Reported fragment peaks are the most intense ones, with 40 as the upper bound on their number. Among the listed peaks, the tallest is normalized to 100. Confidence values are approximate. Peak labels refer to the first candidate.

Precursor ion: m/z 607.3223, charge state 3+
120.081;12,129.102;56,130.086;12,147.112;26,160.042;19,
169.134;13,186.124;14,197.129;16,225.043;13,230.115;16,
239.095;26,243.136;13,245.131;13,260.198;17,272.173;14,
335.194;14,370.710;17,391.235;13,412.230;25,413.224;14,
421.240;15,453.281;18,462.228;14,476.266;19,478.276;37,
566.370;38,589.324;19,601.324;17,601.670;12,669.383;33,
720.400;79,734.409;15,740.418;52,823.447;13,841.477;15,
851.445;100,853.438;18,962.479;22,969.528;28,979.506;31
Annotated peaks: 120.081 = b3-H2O²⁺ | 129.102 = y1-H2O | 130.086 = y1-NH3 | 147.112 = y1 | 169.134 = internal PV-CO | 186.124 = internal GK | 197.129 = internal PV | 230.115 = internal TQ | 243.136 = internal LE | 260.198 = y2 | 335.194 = b7²⁺ | 370.710 = b8²⁺ | 391.235 = y3 | 412.230 = b9-H2O²⁺ | 413.224 = internal PVIC | 421.240 = b9²⁺ | 453.281 = b5 | 476.266 = b10-H2O²⁺ | 478.276 = y4 | 566.370 = b6 | 601.324 = precursor-H2O³⁺ | 669.383 = b7 | 720.400 = y6 | 740.418 = b8 | 823.447 = b9-H2O | 841.477 = b9 | 851.445 = y7 | 962.479 = y8-NH3 | 969.528 = b10 | 979.506 = y8
Sequence: AGKPVICATQMLESMIK (0.99)
Calculated mass: 1818.9406 Da; Backbone bonds with an ion: 11 of 16; Organism: Homo sapiens; Order not shown by the fragments: A1-V5, L12-E13

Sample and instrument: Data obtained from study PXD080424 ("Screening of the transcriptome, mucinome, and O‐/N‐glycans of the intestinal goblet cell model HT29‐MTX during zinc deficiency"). This sample is of Homo sapiens origin. The proteins had been digested by trypsin. The peptide ions were fragmented by HCD; the mass spectrometer was Orbitrap Eclipse.